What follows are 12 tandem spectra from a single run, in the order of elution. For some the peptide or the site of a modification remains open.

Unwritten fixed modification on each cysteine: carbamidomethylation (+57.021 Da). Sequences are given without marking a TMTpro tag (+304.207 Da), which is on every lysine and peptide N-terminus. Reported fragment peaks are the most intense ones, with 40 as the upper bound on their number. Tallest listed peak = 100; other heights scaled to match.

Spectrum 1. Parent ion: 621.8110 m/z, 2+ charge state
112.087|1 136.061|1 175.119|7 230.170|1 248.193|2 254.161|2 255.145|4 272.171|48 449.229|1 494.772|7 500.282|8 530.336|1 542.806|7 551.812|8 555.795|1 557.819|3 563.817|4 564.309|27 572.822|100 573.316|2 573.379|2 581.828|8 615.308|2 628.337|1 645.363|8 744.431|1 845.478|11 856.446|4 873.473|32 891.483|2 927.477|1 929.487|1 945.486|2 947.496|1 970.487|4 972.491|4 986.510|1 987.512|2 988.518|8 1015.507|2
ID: S(ph)RDVEPR (near certain)
Modified residues: phosphorylation on S1 | Molecular formula: C42[13C]7H85N14[15N]2O19P | Monoisotopic mass: 1241.6090 Da
What each peak is:
112.087: imm(R-NH3)
175.119: y1
254.161: y2-H2O
255.145: y2-NH3
272.171: y2
500.282: y4
530.336: b2-H3PO4
572.822: precursor-H3PO4^2
615.308: y5
645.363: b3-H3PO4
744.431: b4-H3PO4
873.473: b5-H3PO4

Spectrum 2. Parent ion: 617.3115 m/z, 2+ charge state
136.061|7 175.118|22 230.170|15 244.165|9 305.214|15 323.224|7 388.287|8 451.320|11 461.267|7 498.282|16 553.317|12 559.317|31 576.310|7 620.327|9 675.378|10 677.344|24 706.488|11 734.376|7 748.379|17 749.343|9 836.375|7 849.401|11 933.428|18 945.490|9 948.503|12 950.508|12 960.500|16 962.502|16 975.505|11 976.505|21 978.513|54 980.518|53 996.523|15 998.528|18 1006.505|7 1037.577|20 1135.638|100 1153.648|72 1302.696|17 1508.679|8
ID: S(ph)SVSSVGAR (toss-up); SS(ph)VSSVGAR (long shot)
Same sequence; the site is what is uncertain.
Taxon: Mus musculus
What each peak is (top candidate):
175.118: y1
305.214: intact tag
461.267: b2-H3PO4
576.310: y6
675.378: y7

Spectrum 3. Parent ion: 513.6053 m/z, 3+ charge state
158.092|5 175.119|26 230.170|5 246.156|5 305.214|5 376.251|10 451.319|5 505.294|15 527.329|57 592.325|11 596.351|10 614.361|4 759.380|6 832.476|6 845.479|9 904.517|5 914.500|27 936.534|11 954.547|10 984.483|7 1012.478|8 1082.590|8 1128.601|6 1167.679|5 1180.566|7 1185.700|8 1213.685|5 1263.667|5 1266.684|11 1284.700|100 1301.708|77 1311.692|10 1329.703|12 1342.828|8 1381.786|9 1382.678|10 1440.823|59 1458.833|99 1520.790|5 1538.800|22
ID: AESPRS(ph)PALAR (near certain)
Modified residues: phosphorylation on S6 | Molecular formula: C56[13C]7H109N18[15N]2O22P | Monoisotopic mass: 1537.7938 Da | Taxon: Mus musculus
What each peak is:
158.092: y1-NH3
175.119: y1
246.156: y2
305.214: intact tag
376.251: b1
505.294: b2
527.329: y5
592.325: b3
596.351: y6-H3PO4
845.479: b5
914.500: b6-H3PO4
936.534: y9-H3PO4
984.483: a6
1012.478: b6
1082.590: b8-H3PO4
1180.566: b8
1538.800: precursor

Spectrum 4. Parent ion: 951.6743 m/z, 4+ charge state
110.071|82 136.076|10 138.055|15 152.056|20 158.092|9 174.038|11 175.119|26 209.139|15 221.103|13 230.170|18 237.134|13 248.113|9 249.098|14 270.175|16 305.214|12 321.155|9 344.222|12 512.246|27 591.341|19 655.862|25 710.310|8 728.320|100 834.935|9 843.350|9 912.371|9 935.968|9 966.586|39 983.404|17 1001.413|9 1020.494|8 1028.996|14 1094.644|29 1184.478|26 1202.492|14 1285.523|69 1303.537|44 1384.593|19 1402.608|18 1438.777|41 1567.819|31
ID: NKDQSEQETSDADQHVTSNAS(ph)DSESSYR (toss-up); NKDQSEQETSDADQHVT(ph)SNASDSESSYR (long shot); NKDQSEQETSDADQHVTS(ph)NASDSESSYR (long shot); NKDQSEQETS(ph)DADQHVTSNASDSESSYR (long shot)
Same sequence; the site is what is uncertain.
What each peak is (top candidate):
110.071: imm(H)
136.076: imm(Y)
158.092: y1-NH3
175.119: y1
209.139: internal HV-CO
237.134: internal HV
248.113: y4-NH3^2
305.214: intact tag
321.155: y2-NH3
512.246: y4
591.341: b5^2
655.862: b6^2
710.310: y6-H2O
728.320: y6
834.935: b9^2
843.350: y7
912.371: y8-H3PO4
935.968: b11^2
966.586: b3
983.404: y9-H3PO4
1028.996: b13^2
1094.644: b4
1184.478: y11-H3PO4
1285.523: y12-H3PO4
1384.593: y13-H3PO4
1438.777: b7
1567.819: b8

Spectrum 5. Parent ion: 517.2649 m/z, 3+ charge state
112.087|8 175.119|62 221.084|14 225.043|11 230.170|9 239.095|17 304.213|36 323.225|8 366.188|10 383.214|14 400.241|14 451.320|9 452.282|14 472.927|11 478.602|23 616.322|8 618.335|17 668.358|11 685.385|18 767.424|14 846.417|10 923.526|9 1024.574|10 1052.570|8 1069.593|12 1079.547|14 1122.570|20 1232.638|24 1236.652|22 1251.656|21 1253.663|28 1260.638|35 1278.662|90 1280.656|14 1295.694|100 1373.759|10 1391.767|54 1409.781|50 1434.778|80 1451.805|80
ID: FISDRES(ph)RR (very likely)
Modified residues: phosphorylation on S7 | Molecular formula: C56[13C]7H106N19[15N]2O22P | Monoisotopic mass: 1548.7734 Da | Taxon: Mus musculus
What each peak is:
112.087: imm(R-NH3)
175.119: y1
400.241: y3-H3PO4
452.282: b1
685.385: y5-H3PO4
767.424: b4
923.526: b5
1024.574: a6
1052.570: b6

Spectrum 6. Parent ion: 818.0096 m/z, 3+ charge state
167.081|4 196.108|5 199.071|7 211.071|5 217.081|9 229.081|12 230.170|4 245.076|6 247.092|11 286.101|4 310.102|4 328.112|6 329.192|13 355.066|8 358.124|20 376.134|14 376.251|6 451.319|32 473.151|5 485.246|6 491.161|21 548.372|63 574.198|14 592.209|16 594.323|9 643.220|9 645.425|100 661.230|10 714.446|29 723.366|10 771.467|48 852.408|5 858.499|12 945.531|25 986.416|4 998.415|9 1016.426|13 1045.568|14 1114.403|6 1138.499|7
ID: AM(ox)AEEDNGSIGEETDSS(ph)PGR (likely); AM(ox)AEEDNGSIGEETDS(ph)SPGR (long shot)
Same sequence; the site is what is uncertain.
Taxon: Mus musculus
What each peak is (top candidate):
329.192: y3
376.251: b1
485.246: y5-H3PO4
594.323: b3
723.366: b4
852.408: b5
1016.426: y10-H3PO4
1114.403: y10
1138.499: b8

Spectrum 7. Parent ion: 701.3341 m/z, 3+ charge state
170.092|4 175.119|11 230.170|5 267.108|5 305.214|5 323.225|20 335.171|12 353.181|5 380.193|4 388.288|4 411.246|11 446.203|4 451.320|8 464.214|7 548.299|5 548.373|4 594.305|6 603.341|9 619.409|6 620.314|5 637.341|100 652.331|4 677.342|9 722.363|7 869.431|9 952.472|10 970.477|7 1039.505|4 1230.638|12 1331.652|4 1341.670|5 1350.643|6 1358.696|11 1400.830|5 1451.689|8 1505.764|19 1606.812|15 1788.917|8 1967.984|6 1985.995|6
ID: QSSLTFQSS(ph)DPEHVR (long shot); QSSLTFQS(ph)SDPEHVR (long shot); QSSLT(ph)FQSSDPEHVR (long shot); QS(ph)SLTFQSSDPEHVR (long shot)
Same sequence; the site is what is uncertain.
What each peak is (top candidate):
175.119: y1
305.214: intact tag
411.246: y3
464.214: internal TFQS
620.314: y5-NH3
637.341: y5
1350.643: b9

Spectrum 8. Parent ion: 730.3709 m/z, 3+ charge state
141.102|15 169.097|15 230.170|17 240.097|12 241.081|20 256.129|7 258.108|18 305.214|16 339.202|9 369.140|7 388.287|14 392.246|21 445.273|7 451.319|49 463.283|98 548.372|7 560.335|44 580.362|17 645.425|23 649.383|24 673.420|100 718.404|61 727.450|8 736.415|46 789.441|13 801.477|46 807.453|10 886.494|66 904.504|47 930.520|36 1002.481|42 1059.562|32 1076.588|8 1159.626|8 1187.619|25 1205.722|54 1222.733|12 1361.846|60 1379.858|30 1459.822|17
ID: SAPIQEEQPASS(ph)EK (very likely); SAPIQEEQPAS(ph)SEK (long shot)
Same sequence; the site is what is uncertain.
Modified residues: phosphorylation on S12 | Molecular formula: C78[13C]14H152N19[15N]4O35P | Monoisotopic mass: 2188.0910 Da | Taxon: Mus musculus
What each peak is (top candidate):
141.102: internal AP-CO
169.097: internal AP
240.097: internal QE-H2O
256.129: internal PAS
258.108: internal QE
305.214: intact tag
339.202: internal PIQ
392.246: b1
445.273: b2-H2O
451.319: y1
463.283: b2
560.335: b3
580.362: y2
645.425: a4
649.383: y3-H3PO4
673.420: b4
736.415: y4-H3PO4
801.477: b5
807.453: y5-H3PO4
904.504: y6-H3PO4
930.520: b6
1002.481: y6
1059.562: b7
1159.626: a8
1187.619: b8

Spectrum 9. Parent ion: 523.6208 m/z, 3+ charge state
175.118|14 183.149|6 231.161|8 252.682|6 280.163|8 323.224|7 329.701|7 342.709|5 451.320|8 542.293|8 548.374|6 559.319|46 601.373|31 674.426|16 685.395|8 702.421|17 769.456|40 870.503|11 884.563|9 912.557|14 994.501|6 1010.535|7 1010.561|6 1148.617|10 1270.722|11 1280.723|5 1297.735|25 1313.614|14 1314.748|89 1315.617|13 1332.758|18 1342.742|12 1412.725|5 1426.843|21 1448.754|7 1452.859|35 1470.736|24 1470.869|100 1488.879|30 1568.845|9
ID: RAS(ph)TPLPLSSR (very likely); RAST(ph)PLPLSSR (long shot)
Same sequence; the site is what is uncertain.
Modified residues: phosphorylation on S3 | Molecular formula: C58[13C]7H115N18[15N]2O22P | Monoisotopic mass: 1567.8408 Da | Taxon: Mus musculus
What each peak is (top candidate):
175.118: y1
231.161: b1^2
280.163: y5^2
542.293: y5-NH3
559.319: y5
601.373: b3-H3PO4
702.421: b4-H3PO4
769.456: y7
870.503: y8
912.557: b6-H3PO4
1010.535: b6
1010.561: y10-H3PO4
1568.845: precursor

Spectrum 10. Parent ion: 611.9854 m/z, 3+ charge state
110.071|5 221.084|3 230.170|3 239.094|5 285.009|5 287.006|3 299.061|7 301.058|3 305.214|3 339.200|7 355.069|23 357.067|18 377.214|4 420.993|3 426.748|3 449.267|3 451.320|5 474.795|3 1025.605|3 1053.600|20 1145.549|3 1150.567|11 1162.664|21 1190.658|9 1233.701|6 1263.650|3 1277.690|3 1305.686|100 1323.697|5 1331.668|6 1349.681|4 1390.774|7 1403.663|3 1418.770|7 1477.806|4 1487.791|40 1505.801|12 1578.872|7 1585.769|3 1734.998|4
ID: SKS(ph)CHDLSVL (toss-up); S(ph)KSCHDLSVL (toss-up)
Same sequence; the site is what is uncertain.
What each peak is (top candidate):
110.071: imm(H)
305.214: intact tag
1053.600: b4-H3PO4
1190.658: b5-H3PO4
1305.686: b6-H3PO4
1403.663: b6
1418.770: b7-H3PO4
1505.801: b8-H3PO4
1585.769: b8-H2O

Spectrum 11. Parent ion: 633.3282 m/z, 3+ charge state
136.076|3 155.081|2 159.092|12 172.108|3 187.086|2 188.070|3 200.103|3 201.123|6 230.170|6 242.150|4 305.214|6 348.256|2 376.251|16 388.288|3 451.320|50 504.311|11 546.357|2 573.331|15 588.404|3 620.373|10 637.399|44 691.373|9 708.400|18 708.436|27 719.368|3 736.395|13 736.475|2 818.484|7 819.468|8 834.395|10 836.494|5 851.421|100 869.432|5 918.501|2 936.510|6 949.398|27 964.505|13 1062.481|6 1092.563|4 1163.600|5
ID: AQS(ph)YDIQAWK (near certain)
Modified residues: phosphorylation on S3 | Molecular formula: C71[13C]14H131N16[15N]4O26P | Monoisotopic mass: 1896.9632 Da | Taxon: Mus musculus
What each peak is:
136.076: imm(Y)
159.092: imm(W)
172.108: internal QA-CO
200.103: internal QA
242.150: internal IQ
305.214: intact tag
348.256: a1
376.251: b1
451.320: y1
504.311: b2
573.331: b3-H3PO4
620.373: y2-NH3
637.399: y2
708.436: y3
736.395: b4-H3PO4
818.484: y4-H2O
819.468: y4-NH3
836.494: y4
851.421: b5-H3PO4
949.398: b5
964.505: b6-H3PO4
1062.481: b6
1092.563: b7-H3PO4
1163.600: b8-H3PO4

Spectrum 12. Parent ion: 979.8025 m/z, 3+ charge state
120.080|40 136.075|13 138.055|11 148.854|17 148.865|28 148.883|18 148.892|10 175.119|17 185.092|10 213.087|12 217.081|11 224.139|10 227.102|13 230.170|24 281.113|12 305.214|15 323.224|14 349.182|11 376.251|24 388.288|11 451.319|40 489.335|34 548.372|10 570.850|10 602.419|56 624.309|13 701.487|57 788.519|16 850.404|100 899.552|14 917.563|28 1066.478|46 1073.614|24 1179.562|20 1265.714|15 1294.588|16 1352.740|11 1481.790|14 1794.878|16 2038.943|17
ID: AILVSES(ph)SIETEDLSEPEFQSSR (toss-up); AILVSESS(ph)IETEDLSEPEFQSSR (long shot); AILVSESSIET(ph)EDLSEPEFQSSR (long shot)
Same sequence; the site is what is uncertain.
Taxon: Mus musculus
What each peak is (top candidate):
120.080: imm(F)
175.119: y1
217.081: internal SE
227.102: internal EP
305.214: intact tag
349.182: y3
376.251: b1
489.335: b2
602.419: b3
624.309: y5
701.487: b4
788.519: b5
850.404: y7
899.552: b6-H2O
917.563: b6
1066.478: y9
1073.614: b8-H3PO4
1179.562: y10
1294.588: y11

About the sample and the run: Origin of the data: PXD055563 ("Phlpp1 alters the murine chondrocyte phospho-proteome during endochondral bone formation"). The biological source of the sample is Mus musculus. Experimental condition: material: chondrocytes; extract: phosphopeptide enriched (Fe-NTA); fraction: 12. The proteins had been digested by trypsin. What were the spectra measured on? Orbitrap Fusion Lumos.